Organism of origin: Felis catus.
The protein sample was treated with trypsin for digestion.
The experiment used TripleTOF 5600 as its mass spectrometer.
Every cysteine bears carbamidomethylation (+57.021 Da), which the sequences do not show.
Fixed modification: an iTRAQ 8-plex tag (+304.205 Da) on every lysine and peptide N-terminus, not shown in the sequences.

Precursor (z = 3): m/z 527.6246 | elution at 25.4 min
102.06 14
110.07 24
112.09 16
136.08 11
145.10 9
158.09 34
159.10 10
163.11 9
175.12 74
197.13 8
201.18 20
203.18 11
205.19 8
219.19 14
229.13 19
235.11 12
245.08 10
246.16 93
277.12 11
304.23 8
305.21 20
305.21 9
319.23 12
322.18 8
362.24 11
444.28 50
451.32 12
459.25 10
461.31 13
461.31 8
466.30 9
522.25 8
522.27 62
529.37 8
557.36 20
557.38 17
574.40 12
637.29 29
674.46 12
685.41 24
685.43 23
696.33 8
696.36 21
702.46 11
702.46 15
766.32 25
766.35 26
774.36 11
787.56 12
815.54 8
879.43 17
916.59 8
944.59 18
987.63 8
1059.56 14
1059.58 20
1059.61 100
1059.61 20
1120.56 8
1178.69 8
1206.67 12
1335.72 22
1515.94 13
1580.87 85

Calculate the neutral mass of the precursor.
From (m/z − 1.00728) × 3 we get 1579.852 Da.

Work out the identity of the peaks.
- 175.12: y1
- 246.16: y2
- 522.27: y4
- 637.29: y5
- 766.35: y6
- 879.43: y7
- 1120.56: y9
- 461.31: b1
- 574.40: b2
- 702.46: b3
- 815.54: b4
- 944.59: b5
- 1059.61: b6
- 1206.67: b7
- 1335.72: b8
- 158.09: y1-NH3
- 229.13: y2-NH3
- 557.38: b2-NH3
- 685.43: b3-NH3
- 674.46: a3
- 916.59: a5
- 1178.69: a7
- 1580.87: precursor
- 245.08: ED internal
- 277.12: FE internal
- 102.06: imm(E)
- 112.09: imm(R-NH3)
- 305.21: tag ion

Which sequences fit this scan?
#1 RLQIEDFEAR (confidence 0.99)